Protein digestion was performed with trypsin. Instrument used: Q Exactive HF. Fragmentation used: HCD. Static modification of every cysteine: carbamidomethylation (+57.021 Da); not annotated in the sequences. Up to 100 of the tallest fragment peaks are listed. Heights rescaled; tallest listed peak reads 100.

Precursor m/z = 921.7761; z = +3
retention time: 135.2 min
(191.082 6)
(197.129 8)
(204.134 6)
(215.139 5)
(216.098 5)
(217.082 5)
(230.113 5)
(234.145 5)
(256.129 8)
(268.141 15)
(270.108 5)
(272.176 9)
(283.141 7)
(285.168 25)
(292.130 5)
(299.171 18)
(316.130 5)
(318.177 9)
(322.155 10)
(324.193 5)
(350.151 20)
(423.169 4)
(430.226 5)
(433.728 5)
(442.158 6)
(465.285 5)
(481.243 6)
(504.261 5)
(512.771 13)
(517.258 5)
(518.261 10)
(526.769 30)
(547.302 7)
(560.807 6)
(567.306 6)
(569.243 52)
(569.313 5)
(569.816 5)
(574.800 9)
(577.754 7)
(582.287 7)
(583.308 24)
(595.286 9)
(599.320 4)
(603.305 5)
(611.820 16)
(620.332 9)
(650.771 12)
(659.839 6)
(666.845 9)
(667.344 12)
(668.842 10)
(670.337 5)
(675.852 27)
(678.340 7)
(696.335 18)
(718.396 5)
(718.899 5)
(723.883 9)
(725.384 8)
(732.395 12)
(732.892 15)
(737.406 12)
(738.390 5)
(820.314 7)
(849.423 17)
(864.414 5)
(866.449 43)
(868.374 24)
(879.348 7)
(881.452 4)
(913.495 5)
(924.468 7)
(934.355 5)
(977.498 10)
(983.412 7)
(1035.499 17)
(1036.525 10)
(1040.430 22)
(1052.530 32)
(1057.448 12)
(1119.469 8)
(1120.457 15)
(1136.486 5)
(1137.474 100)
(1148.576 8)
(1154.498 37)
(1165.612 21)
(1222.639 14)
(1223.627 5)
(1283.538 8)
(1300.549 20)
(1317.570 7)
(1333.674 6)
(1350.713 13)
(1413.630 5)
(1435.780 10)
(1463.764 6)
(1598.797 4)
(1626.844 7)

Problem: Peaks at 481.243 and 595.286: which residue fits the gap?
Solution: The interval measures 114.043 and matches asparagine (N), residue mass 114.043.

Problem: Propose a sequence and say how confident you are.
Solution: QRPGQGLEWIGQIYPGDGDTNYNGK
Est. probability: 99%

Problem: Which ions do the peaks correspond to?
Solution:
204.134  y2
216.098  int(TN)
217.082  int(DT)
268.141  b2-NH3
270.108  int(PGD)
283.141  int(PGQ)
285.168  b2
299.171  int(QGL)
316.130  int(EW)
318.177  y3
433.728  b8 2+
442.158  int(PGDGD)
481.243  y4
518.261  b9-NH3 2+
526.769  b9 2+
567.306  b5
569.243  y11 2+
574.800  b10-NH3 2+
582.287  int(PGQGLE)
583.308  b10 2+
595.286  y5
603.305  b11-NH3 2+
611.820  b11 2+
650.771  y12 2+
666.845  b12-H2O 2+
667.344  b12-NH3 2+
675.852  b12 2+
696.335  y6
723.883  b13-NH3 2+
732.395  b13 2+
732.892  b13 2+ 13C
737.406  b7
849.423  b8-NH3
866.449  b8
868.374  y8
983.412  y9
1035.499  b9-NH3
1040.430  y10
1052.530  b9
1119.469  y11-H2O
1120.457  y11-NH3
1137.474  y11
1148.576  b10-NH3
1165.612  b10
1222.639  b11
1283.538  y12-NH3
1300.549  y12
1333.674  b12-NH3
1350.713  b12
1413.630  y13
1435.780  a13
1463.764  b13
1626.844  b14

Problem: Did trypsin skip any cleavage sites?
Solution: No missed sites.